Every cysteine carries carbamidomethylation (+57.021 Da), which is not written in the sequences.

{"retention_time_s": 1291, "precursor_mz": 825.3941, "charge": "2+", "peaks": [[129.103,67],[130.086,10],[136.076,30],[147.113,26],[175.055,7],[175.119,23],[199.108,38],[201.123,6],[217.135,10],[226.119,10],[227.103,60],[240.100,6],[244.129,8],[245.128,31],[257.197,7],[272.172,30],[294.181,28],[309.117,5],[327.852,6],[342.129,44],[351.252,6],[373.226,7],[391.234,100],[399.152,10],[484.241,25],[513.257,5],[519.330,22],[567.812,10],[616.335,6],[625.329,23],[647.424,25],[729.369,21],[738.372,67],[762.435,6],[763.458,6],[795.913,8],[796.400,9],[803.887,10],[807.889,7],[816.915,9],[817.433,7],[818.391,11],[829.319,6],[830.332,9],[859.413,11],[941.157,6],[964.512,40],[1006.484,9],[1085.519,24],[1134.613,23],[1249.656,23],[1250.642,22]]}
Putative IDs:
1) (carb)-MPEDGLSDDKKPFK - firm, 99%
Modifications: carbamylation on the N-terminus | Chemical formula: C71H112N18O25S | Theoretical neutral mass: 1648.7767 Da | Error: -1.8 ppm | Explained intensity: 67% | Cleavages seen: 9 of 13 | Precursor neutral mass: 1648.774 Da
Peaks accounted for: 391.234 (y3), 738.372 (y13 2+), 129.103 (y1-H2O), 227.103 (internal-PE), 342.129 (internal-PED), 964.512 (y8), 199.108 (internal-PE-CO), 245.128 (internal-PF), 294.181 (y2), 147.113 (y1), 647.424 (y5), 625.329 (y11 2+), 1134.613 (y10), 519.330 (y4), 729.369 (y13-H2O 2+), 399.152 (internal-PEDG), 130.086 (y1-NH3), 217.135 (internal-PF-CO), 567.812 (y10 2+), 244.129 (internal-DK), 175.055 (b1), 373.226 (y3-H2O), 257.197 (internal-KK), 201.123 (internal-LS)

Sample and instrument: Origin (species): Homo sapiens. enzyme=trypsin. MS2 fragmentation method: HCD.